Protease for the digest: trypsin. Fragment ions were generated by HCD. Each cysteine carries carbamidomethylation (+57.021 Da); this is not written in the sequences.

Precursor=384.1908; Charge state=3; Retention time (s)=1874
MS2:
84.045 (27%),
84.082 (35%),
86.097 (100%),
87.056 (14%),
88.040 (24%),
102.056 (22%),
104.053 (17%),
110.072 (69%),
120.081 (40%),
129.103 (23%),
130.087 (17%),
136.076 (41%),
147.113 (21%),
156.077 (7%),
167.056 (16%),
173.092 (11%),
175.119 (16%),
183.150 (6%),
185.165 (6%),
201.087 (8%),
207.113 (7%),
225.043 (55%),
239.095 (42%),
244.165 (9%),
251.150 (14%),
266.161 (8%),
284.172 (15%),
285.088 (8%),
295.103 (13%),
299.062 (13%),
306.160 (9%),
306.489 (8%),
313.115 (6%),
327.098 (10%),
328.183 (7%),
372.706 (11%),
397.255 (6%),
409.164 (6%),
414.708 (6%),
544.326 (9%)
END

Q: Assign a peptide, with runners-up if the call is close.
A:
  NEYAEFLHK: 99%

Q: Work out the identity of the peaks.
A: Imm-E-18 84.045; Imm-K-17 84.082; Imm-L/I 86.097; a1 87.056; Imm-E 102.056; Imm-H 110.072; Imm-F 120.081; y1-18 129.103; y1-17 130.087; Imm-Y 136.076; y1 147.113; internal AE-28 173.092; internal AE 201.087; internal LH 251.150; y2-18 266.161; y2 284.172; y5-18^2 328.183; y6^2 372.706; y3 397.255; y4 544.326

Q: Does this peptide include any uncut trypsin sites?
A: No, none.

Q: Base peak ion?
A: m/z: 86.097 | Ion: Imm-L/I | Description: the immonium ion of leucine or isoleucine